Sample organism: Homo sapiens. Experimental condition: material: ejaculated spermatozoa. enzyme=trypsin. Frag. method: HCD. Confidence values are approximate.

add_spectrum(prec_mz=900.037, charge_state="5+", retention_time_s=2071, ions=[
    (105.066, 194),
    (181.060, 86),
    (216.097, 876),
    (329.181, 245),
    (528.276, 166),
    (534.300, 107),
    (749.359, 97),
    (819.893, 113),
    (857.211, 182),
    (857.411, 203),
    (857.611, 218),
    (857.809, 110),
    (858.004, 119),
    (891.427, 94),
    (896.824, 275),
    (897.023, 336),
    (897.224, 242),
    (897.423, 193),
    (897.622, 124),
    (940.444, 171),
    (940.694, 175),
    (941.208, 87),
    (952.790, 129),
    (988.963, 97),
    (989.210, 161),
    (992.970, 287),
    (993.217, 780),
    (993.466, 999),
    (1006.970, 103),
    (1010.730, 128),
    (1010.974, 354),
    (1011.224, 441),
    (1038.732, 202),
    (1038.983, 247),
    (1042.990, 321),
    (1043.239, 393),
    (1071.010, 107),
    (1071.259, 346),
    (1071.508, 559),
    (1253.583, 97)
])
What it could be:
1. SQIQAPNPKQEPWHGENAKGESGQSTNREQDLLSHEQKGR, low, 60%
Assigned peaks: b2 (216.10) | b3 (329.18) | b5 (528.28) | y9++ (534.30) | b18++ (1006.97)